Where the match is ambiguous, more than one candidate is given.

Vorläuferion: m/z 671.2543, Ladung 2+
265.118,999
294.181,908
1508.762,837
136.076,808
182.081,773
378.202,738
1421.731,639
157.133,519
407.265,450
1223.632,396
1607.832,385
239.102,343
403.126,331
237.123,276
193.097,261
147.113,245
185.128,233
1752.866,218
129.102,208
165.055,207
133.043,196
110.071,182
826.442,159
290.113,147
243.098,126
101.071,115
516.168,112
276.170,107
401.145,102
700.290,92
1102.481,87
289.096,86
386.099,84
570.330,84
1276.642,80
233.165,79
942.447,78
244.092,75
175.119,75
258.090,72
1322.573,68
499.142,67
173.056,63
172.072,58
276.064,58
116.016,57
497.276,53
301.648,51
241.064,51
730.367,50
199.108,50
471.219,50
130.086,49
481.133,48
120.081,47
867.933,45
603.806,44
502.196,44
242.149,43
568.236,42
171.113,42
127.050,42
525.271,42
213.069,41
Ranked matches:
* AIGNDNDC[Carbamidomethyl]QDGY (99%)
PTMs: carbamidomethylation on C8 | Calculated mass: 1340.4939 Da | Error: +0.1 ppm | Matched intensity: 25% | Measured neutral mass: 1340.494 Da | Stretches of unproven order: A1-I2, N4-D5, N6-D7, C8-D10
Assigned peaks: {"101.071": "imm. Q", "133.043": "imm. C(cam)", "136.076": "imm. Y", "157.133": "a2", "182.081": "y1", "185.128": "b2", "239.102": "y2", "242.149": "b3", "471.219": "b5", "568.236": "b6-17", "700.290": "b7"}

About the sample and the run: Origin (species): Xenopus laevis. Protease used: trypsin. Instrument for these spectra: Q Exactive HF-X. These are deconvoluted peaks, so an ion of higher charge, the precursor included, can appear at its 1+ m/z.